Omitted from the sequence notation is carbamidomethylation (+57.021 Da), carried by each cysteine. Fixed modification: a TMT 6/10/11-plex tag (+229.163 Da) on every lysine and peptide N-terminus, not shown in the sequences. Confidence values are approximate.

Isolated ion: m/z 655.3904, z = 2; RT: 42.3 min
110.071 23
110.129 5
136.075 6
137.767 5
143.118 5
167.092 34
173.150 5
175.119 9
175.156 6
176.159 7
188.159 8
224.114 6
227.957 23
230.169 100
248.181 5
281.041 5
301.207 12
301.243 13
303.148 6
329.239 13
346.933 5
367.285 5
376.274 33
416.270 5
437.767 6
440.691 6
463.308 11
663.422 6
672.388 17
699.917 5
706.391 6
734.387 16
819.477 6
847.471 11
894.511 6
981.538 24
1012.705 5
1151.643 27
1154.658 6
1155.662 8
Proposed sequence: VSGSSSISK
Confidence: very strong, 99%
Modified residues: only the fixed ones
Calculated monoisotopic mass: 1308.7655 Da
From protein: Regulator of chromosome condensation (Rcc1, P25171)
Residues: 430-438
Protein's organism: Drosophila melanogaster
Precursor neutral mass: 1308.766 Da
Peaks accounted for: intact tag at 230.17 | a1 at 301.24 | b1 at 329.24 | y1 at 376.27 | b2 at 416.27 | y2 at 463.31 | y4 at 663.42 | a6 at 706.39 | b6 at 734.39 | y6-H2O at 819.48 | b7 at 847.47 | y7 at 894.51 | y8 at 981.54

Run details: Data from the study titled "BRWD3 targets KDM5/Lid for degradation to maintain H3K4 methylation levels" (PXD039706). In terms of species, the sample is from Drosophila melanogaster. Experimental condition: material: embryos; time: 18-24 h after egg laying; extract: anti-HA immunoprecipitation; mixed conditions: BRWD3-HA IP and Oregon-R control IP, 3 replicates each. Proteolysis was carried out with trypsin. The instrument in this experiment was Orbitrap Fusion; ions were fragmented by HCD.